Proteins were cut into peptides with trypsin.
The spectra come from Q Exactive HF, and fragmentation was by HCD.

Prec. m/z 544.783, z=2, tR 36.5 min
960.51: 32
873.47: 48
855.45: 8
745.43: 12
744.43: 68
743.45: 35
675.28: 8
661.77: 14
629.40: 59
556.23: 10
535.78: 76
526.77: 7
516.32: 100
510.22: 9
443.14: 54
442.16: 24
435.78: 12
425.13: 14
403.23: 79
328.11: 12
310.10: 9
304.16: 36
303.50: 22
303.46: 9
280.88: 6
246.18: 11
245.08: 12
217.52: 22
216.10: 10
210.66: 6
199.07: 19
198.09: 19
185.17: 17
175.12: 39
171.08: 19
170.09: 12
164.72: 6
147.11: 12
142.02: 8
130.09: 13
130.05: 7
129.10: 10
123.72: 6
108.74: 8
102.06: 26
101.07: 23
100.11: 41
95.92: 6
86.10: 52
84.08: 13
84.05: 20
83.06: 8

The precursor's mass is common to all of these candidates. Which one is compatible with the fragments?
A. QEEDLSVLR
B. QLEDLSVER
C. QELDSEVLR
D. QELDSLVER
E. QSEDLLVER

E: QSEDLLVER.

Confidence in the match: 99%
Ion assignments: 84.05 (imm(E-H2O)), 86.10 (imm(L/I)), 101.07 (a1), 102.06 (imm(E)), 175.12 (y1), 198.09 (b2-H2O), 199.07 (b2-NH3), 216.10 (b2), 245.08 (ED internal), 304.16 (y2), 328.11 (b3-NH3), 403.23 (y3), 442.16 (b4-H2O), 443.14 (b4-NH3), 516.32 (y4), 535.78 (parent-H2O^2), 556.23 (b5-NH3), 629.40 (y5), 744.43 (y6), 855.45 (y7-H2O), 873.47 (y7), 960.51 (y8)